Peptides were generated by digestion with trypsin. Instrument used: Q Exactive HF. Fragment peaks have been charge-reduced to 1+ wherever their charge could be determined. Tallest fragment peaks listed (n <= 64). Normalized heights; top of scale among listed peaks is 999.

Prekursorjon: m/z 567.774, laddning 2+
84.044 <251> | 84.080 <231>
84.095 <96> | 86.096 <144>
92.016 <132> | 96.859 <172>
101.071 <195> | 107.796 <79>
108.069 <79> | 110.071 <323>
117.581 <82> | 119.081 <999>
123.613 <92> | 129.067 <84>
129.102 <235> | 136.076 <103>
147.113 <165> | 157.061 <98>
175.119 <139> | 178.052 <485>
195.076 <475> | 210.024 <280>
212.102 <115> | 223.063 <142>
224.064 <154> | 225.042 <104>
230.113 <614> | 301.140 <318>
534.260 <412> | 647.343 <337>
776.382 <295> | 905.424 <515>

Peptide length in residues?
Residue count: 10.

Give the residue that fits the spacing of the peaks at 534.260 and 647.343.
That is a gap of 113.083, so it matches leucine or isoleucine (L/I) (residue mass 113.084).

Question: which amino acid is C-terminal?
R, arginine.

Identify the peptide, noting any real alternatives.
TQEELSGQSR (almost certain, 99%)

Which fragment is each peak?
imm E-H2O 84.044; imm L/I 86.096; imm Q 101.071; y(1) 175.119; b(2)-H2O 212.102; b(2) 230.113; y(5) 534.260; y(6) 647.343; y(7) 776.382; y(8) 905.424

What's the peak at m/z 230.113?
The signal at m/z 230.113 corresponds to b(2), namely the first 2 residues (TQ), charge 1+.

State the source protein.
Unconventional myosin-XIX (Myo19, Q5SV80), residues 579 to 588.